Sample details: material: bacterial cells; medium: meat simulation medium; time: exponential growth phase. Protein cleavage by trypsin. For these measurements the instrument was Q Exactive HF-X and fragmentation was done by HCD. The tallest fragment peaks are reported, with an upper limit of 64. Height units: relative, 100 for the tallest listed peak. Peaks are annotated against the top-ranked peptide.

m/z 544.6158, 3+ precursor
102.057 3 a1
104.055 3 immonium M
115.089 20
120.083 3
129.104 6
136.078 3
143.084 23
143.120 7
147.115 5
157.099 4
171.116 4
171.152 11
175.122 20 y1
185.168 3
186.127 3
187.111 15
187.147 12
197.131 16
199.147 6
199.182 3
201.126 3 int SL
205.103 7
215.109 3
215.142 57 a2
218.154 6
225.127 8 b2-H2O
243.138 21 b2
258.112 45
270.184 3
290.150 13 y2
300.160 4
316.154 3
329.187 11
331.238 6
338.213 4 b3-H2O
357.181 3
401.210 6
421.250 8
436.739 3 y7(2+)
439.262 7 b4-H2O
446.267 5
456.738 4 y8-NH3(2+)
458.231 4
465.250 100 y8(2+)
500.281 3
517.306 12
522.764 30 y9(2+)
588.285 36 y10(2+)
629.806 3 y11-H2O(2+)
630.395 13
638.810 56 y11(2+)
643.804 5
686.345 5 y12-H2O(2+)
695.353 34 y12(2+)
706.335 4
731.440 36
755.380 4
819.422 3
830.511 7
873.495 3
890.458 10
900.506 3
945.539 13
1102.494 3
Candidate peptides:
  ELLTMDGPSLREDR, confident
Modified residues: none | Formula: C67H114N20O25S | Monoisotopic mass: 1630.7985 Da | Backbone bonds with an ion: 8 of 13 | Organism: Brochothrix thermosphacta
Probably mixed in: AADVTIADIAK/2 at m/z 544.31, with b2 143.084, y1 147.115, y2 218.154, b3 258.112, y3 331.238, b4 357.181, y4 446.267, b5 458.231, y5 517.306, y6 630.395, y7 731.440, y8 830.511, y9 945.539